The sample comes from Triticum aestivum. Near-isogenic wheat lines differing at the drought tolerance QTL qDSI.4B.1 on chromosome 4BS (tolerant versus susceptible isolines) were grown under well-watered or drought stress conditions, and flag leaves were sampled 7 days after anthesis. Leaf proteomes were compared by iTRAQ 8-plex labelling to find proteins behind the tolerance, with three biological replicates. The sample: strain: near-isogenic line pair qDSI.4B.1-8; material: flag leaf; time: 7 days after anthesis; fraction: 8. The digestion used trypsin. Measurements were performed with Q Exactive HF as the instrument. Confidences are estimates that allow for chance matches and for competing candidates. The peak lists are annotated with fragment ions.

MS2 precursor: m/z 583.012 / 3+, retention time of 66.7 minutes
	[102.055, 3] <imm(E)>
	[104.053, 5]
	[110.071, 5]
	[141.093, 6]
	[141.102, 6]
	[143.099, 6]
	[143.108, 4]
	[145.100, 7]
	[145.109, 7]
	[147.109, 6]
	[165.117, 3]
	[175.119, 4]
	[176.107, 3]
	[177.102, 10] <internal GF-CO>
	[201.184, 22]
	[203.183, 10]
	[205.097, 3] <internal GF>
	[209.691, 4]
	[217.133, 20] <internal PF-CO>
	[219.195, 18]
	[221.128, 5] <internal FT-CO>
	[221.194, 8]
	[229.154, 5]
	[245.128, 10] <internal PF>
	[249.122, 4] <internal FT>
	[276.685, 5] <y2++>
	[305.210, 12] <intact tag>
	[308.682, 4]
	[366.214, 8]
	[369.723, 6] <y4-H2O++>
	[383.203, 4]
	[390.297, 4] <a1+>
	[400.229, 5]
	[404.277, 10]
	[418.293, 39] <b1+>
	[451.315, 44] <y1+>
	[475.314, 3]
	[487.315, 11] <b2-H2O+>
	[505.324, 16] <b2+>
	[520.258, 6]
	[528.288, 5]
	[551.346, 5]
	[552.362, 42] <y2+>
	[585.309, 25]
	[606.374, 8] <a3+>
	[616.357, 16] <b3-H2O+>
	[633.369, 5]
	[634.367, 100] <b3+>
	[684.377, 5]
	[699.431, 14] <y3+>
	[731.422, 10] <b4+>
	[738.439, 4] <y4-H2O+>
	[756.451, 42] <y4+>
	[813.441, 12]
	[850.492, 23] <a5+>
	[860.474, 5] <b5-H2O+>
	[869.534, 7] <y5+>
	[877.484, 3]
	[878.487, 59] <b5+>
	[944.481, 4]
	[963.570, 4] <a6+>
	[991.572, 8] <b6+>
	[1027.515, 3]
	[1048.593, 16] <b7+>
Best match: [iTRAQ8plex]-LSEPFLGFTK[iTRAQ8plex]
Conf.: secure, 99%
Alternatives: none
Modified residues: an iTRAQ 8-plex tag on the N-terminus and an iTRAQ 8-plex tag on K10; Formula: C69[13C]14H131N17[15N]2O21; Calculated mass: 1746.0177 Da; Share of listed intensity explained: 70%; Bond coverage: 9 of 9; Precursor neutral mass: 1746.014 Da